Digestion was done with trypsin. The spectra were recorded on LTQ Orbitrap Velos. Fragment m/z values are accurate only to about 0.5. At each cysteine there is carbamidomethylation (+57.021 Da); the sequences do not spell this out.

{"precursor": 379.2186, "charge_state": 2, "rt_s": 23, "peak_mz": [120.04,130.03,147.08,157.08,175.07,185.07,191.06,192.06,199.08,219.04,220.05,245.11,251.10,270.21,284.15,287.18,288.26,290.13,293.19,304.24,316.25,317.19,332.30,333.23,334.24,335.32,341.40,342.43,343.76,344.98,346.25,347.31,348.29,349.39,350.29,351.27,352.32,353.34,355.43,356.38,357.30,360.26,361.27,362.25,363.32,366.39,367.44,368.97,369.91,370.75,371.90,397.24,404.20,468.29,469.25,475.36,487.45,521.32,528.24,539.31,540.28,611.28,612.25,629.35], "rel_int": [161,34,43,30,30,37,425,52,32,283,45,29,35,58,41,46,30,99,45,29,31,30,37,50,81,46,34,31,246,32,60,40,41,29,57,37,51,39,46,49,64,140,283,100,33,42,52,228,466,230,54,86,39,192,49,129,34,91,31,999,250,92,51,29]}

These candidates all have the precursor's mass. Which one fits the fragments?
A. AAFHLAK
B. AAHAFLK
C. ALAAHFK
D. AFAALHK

D, AFAALHK. Matched ions (b and y): 7 for A, 4 for B, 5 for C and 11 for D.

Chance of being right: 0.99
Assigned peaks:
147.08,y1+
284.15,y2+
397.24,y3+
468.29,y4+
539.31,y5+
343.76,y6++
219.04,b2+
290.13,b3+
361.27,b4+
611.28,b6+
130.03,y1-NH3+
521.32,y5-H2O+
191.06,a2+
369.91,prec-H2O++
120.04,F immonium
362.25,b4+ M+1
469.25,y4+ M+1
540.28,y5+ M+1